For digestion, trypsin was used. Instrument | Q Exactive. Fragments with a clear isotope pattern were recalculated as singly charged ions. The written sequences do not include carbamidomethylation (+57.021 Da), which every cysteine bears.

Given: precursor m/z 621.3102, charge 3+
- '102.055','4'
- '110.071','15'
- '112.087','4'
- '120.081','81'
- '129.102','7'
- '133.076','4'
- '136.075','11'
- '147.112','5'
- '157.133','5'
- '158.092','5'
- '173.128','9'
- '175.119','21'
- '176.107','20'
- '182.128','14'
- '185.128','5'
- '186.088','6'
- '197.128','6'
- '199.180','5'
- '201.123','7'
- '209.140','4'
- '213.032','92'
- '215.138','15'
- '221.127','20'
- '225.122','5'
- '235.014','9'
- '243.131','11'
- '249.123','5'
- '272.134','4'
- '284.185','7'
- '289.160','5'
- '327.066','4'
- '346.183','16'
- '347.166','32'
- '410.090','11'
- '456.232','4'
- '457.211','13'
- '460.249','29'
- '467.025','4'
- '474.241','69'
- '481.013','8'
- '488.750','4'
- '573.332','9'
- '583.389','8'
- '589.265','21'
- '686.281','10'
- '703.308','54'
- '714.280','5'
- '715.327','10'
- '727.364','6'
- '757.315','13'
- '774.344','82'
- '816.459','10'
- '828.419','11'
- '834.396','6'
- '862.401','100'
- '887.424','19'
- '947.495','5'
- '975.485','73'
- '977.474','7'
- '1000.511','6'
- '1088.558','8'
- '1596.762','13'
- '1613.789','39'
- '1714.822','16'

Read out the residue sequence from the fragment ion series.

The precursor sits at m/z 621.3102 with charge 3+, so the neutral mass is 1860.909 Da.

y ladder, starting at 19.018 for water plus a proton, read from the C-terminus:
y1 175.119: +156.101 = R
y2 289.160: +114.041 = N
y3 346.183: +57.023 = G
y4 474.241: +128.058 = Q
y5 589.265: +115.024 = D
y6 703.308: +114.043 = N
y7 774.344: +71.036 = A
y8 887.424: +113.080 = L/I
y9 1000.511: +113.087 = L/I
y ion 1714.822: +714.311 = an unresolved gap
From the last y ion up to MH+: 147.09 = F

b series from the N-terminal end, starting value H+ (1.007):
b ion 862.401: +861.394 = an unresolved gap
b ion 975.485: +113.084 = L/I
b ion 1088.558: +113.073 = L/I

These singly charged ions give only part of the sequence: F<714.311>LLANDQGNR. I and L are not distinguished.

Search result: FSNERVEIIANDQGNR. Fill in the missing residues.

- SNERVE: calculated 714.330, observed 714.311
Its calculated mass is 1860.908 Da, and the precursor gives 1860.909.

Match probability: 99%
Fragment matches: imm(E) = 102.055, imm(R-NH3) = 112.087, imm(F) = 120.081, IA-CO internal = 157.133, y1-NH3+ = 158.092, y1+ = 175.119, IA internal = 185.128, AN internal = 186.088, EI-CO internal = 215.138, EI-H2O internal = 225.122, EI internal = 243.131, y2-NH3+ = 272.134, y2+ = 289.160, y3+ = 346.183, y4-H2O+ = 456.232, y4-NH3+ = 457.211, y4+ = 474.241, y5+ = 589.265, y6-NH3+ = 686.281, y6+ = 703.308, y7-NH3+ = 757.315, y7+ = 774.344, b7+ = 862.401, y8+ = 887.424, a8+ = 947.495, b8+ = 975.485, y9+ = 1000.511, b9+ = 1088.558, y15+ = 1714.822